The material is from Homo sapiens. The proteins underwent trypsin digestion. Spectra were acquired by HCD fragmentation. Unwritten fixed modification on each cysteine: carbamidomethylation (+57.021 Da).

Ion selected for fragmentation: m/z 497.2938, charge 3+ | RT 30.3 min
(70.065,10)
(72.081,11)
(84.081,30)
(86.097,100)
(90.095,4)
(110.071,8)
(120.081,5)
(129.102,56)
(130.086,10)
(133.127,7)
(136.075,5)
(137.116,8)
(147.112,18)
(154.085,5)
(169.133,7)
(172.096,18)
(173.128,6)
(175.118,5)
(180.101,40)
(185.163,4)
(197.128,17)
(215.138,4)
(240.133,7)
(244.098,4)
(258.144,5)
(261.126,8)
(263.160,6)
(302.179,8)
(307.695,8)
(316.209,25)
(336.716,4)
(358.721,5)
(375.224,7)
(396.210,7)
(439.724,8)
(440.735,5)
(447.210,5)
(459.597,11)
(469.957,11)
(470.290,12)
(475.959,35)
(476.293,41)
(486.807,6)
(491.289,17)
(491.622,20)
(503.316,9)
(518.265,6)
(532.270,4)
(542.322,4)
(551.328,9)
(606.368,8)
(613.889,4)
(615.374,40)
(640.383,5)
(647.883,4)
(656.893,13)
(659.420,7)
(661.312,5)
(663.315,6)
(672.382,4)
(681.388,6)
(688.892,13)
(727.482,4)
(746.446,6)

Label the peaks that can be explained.
y1 at 147.112; y3 at 375.224; y4 at 503.316; y5²⁺ at 316.209; y6 at 746.446; y8²⁺ at 486.807; y9²⁺ at 551.328; y10²⁺ at 615.374; y11²⁺ at 688.892; y11³⁺ at 459.597; b2 at 261.126; b4 at 518.265; b11²⁺ at 672.382; y1-H2O at 129.102; y1-NH3 at 130.086; y2-H2O at 258.144; y5-NH3²⁺ at 307.695; y9-H2O²⁺ at 542.322; y10-H2O²⁺ at 606.368; y11-CH4SO²⁺ at 656.893; b2-CH4SO at 197.128; precursor-CH4SO³⁺ at 475.959; precursor-H2O³⁺ at 491.289; precursor-NH3³⁺ at 491.622; immonium V at 72.081; immonium K-NH3 at 84.081; immonium L/I at 86.097; precursor-CH4SO³⁺ 13C at 476.293

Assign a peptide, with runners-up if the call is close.
LM(ox)KEILDKKVEK (99%)